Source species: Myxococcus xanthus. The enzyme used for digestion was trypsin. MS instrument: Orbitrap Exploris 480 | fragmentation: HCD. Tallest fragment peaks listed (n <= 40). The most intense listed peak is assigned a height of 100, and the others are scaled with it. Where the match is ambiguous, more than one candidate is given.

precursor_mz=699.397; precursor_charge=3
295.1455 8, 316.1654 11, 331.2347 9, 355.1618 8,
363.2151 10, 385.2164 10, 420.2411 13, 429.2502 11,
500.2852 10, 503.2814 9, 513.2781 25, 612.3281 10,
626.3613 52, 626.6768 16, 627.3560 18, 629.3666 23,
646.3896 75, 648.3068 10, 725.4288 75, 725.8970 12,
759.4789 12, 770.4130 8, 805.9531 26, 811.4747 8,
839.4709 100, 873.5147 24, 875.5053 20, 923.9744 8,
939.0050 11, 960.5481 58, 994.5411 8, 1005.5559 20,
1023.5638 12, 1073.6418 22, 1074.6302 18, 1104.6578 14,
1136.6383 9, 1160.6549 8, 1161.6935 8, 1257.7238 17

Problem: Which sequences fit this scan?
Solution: RVEQLVNPSLSNLPAFLAK
Reliability: confident

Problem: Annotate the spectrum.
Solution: 316.1654: int. PAF; 331.2347: y3; 363.2151: b6++; 385.2164: b3; 420.2411: b7++; 429.2502: int. LPAF; 500.2852: int. PAFLA; 503.2814: b9-H2O++; 513.2781: b4; 626.3613: b5; 629.3666: y12++; 646.3896: y6; 725.4288: b6; 725.8970: b13++; 759.4789: y7; 811.4747: a7; 839.4709: b7; 873.5147: y8; 960.5481: y9; 1005.5559: b9-H2O; 1023.5638: b9; 1073.6418: y10; 1136.6383: b10; 1160.6549: y11; 1257.7238: y12

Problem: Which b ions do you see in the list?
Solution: b3, b4, b5, b6, b7, b9, b10 and b13.

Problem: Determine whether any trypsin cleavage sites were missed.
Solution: 1: after R1.